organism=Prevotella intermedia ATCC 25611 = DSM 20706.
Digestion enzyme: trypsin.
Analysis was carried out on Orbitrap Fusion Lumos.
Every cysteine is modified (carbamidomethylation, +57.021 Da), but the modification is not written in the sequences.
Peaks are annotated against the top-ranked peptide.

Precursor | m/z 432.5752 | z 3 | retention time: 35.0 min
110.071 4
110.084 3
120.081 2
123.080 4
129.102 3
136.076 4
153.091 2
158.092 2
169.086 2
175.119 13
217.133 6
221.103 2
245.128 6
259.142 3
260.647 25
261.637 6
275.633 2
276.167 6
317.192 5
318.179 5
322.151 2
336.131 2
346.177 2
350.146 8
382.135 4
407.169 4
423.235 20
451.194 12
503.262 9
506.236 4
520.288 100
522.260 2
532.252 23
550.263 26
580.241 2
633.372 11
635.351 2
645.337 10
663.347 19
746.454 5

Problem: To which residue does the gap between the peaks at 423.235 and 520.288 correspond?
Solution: The gap amounts to 97.053; the matching residue is proline (P) at residue mass 97.053.

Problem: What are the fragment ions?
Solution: 520.288 is y4, 550.263 is b5, 260.647 is y4(2+), 532.252 is b5-H2O, 423.235 is y3, 663.347 is b6, 175.119 is y1, 451.194 is b4, 633.372 is y5, 645.337 is b6-H2O, 503.262 is y4-NH3, 350.146 is b3, 245.128 is int. PF, 217.133 is int. PF-CO, 276.167 is y2, 746.454 is y6, 317.192 is y5(2+), 110.071 is H immonium, 259.142 is y2-NH3, 635.351 is a6, 322.151 is a3, 120.081 is F immonium, 158.092 is y1-NH3, 275.633 is b5(2+), 346.177 is int. PFT

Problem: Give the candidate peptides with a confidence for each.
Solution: PDHTVILPFTR
Chance of being right: 99%